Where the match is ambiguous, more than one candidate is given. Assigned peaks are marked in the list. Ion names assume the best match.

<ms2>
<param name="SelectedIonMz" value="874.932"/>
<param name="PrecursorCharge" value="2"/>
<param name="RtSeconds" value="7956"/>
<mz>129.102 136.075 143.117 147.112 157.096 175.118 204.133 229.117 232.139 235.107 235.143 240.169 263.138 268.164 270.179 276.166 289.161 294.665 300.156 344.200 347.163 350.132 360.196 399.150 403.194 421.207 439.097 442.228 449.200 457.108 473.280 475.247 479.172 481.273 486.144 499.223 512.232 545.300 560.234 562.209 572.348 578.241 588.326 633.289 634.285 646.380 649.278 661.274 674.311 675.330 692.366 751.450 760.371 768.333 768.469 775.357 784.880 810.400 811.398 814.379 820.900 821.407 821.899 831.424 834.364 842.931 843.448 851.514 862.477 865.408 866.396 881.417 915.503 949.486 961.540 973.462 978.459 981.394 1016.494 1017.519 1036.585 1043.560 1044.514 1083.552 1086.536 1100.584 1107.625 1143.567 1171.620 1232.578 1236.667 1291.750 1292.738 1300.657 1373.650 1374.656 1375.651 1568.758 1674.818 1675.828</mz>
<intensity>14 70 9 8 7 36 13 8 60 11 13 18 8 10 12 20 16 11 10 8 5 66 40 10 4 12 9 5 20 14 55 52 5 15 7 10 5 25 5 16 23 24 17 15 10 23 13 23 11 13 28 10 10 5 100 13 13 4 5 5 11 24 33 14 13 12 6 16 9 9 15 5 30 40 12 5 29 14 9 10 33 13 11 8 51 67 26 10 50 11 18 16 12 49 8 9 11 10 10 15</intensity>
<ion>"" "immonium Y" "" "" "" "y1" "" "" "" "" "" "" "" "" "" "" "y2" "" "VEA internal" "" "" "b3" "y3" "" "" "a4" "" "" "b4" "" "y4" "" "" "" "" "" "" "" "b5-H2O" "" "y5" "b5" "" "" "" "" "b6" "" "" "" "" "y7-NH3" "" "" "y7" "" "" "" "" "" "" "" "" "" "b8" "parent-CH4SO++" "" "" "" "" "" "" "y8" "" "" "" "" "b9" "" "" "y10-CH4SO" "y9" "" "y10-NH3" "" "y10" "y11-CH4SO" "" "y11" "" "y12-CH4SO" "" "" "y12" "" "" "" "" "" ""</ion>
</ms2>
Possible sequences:
- ADYVEAGQM(ox)PVVLANR (firm)
Mods: oxidation on M9
Formula: C75H121N21O25S
Calculated monoisotopic mass: 1747.8563 Da
Matched intensity: 45%
Bond coverage: 12 of 15
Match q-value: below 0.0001
Order taken from the database: A1-Y3, P10-V11

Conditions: Experimental condition: organism: Synechococcus; treatment: cyanophage infection. Digestion was done with trypsin. Spectra were acquired by HCD fragmentation; the instrument was Q Exactive.